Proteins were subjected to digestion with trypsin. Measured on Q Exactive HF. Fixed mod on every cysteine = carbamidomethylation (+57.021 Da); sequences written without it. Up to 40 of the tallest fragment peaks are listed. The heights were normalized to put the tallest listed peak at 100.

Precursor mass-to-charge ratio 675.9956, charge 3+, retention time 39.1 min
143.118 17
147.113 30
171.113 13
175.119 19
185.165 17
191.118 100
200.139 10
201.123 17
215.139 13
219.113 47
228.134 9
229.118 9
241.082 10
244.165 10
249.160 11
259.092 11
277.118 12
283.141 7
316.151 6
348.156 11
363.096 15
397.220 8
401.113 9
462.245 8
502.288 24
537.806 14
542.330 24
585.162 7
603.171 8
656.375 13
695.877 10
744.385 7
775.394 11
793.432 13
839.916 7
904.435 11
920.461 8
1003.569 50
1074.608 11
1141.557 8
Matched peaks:
147.11 → y1+
542.33 → y5+
656.38 → y6+
793.43 → y7+
397.22 → y7++
1003.57 → y9+
502.29 → y9++
1074.61 → y10+
537.81 → y10++
775.39 → y14++
839.92 → y15++
904.44 → y16++
219.11 → b2+
348.16 → b3+
191.12 → a2+
200.14 → int(NL-CO)
201.12 → int(DL-CO)
228.13 → int(NL)
229.12 → int(DL)
241.08 → int(EE-H2O)
259.09 → int(EE)
277.12 → int(FE)
283.14 → int(NPA)
316.15 → int(SDL)
363.10 → int(CSD)
462.25 → int(PLHN)
Likeliest peptide: AFEECSDLAPLHNPANLK - very high
Theoretical neutral mass: 2024.9626 Da | Precursor mass error: +1.2 ppm | Explained intensity: 76% | Backbone bonds with an ion: 9 of 17 | Stretches of unproven order: A1-F2, C5-L8, P10-L11, P14-L17